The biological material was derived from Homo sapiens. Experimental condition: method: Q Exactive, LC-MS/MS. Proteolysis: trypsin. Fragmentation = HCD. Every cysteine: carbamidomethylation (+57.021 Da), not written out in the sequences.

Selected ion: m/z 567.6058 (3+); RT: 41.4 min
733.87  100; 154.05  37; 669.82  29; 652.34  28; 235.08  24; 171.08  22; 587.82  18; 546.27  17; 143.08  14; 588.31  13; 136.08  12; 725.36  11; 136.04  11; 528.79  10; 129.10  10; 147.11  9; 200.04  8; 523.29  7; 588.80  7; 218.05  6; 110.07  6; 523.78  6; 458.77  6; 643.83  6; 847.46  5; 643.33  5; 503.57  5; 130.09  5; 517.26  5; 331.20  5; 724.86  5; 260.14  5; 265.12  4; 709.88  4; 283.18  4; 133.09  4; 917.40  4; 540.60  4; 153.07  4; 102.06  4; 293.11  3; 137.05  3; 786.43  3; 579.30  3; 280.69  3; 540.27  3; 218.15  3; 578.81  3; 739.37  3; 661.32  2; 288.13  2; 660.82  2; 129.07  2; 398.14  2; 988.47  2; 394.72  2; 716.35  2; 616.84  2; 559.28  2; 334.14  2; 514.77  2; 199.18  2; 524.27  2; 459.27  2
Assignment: SM[Oxidation]YEEEINETRRK (confident)
Mods: oxidation on M2; Elemental formula: C69H113N21O27S; Precursor error: +7.1 ppm; Intensity explained: 57%; Bonds covered: 7 of 12; From protein: Lamin-B1 (LMNB1, P20700); Position in protein: 210-222; Residues the ladder does not order: S1-M2, I7-E9, T10-R12
Peak annotations: 733.87 y11^2 | 652.34 y10^2 | 235.08 b2 | 171.08 b2-CH4SO | 587.82 y9^2 | 546.27 prec-CH4SO^3 | 136.08 immonium Y | 725.36 y11-NH3^2 | 129.10 y1-H2O | 147.11 y1 | 523.29 y8^2 | 458.77 y7^2 | 643.83 y10-NH3^2 | 643.33 y10-H2O^2 | 130.09 y1-NH3 | 724.86 y11-H2O^2 | 265.12 int. YE-CO | 102.06 immonium E | 293.11 int. YE | 786.43 y6-NH3 | 579.30 y9-NH3^2 | 280.69 y4^2 | 578.81 y9-H2O^2 | 398.14 b3 | 334.14 b3-CH4SO